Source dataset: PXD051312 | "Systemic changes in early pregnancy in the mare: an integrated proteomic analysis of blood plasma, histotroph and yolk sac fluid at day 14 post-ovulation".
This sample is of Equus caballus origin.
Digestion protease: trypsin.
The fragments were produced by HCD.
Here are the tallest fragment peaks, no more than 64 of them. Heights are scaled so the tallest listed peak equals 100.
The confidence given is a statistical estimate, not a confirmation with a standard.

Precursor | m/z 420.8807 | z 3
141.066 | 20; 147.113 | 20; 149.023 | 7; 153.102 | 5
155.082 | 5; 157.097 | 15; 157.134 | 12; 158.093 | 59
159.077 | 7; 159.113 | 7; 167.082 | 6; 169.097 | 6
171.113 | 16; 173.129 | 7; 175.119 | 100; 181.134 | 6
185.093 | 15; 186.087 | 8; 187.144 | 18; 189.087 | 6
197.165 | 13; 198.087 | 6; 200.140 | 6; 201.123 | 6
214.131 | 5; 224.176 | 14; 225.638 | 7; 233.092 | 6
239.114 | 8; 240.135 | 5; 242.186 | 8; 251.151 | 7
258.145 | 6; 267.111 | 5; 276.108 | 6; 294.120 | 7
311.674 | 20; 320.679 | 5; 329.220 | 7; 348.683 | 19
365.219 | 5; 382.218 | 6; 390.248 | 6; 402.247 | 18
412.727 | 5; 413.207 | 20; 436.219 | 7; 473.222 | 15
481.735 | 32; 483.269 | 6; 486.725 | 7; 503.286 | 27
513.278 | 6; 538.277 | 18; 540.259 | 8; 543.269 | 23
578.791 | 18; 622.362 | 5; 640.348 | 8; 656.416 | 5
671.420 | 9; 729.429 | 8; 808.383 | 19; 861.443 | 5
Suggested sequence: NALHERAMYR [near certain]
Modifications: none | Calculated mass: 1259.6193 Da | Precursor mass error: +0.7 ppm | Bonds covered: 6 of 9 | Protein: Spectrin alpha chain, non-erythrocytic 1 (SPTAN1, A0A3Q2LB26) | Observed mass: 1259.620 Da | Residues whose order the peaks leave open: N1-A2, A7-Y9
Interpreted peaks: y1 = 175.119; a2 = 158.093; y7^2+ = 481.735; y6^2+ = 413.207; y6-NH3 = 808.383; y5^2+ = 348.683; y8^2+ = 538.277; y7-NH3^2+ = 473.222; b2 = 186.087; y4 = 540.259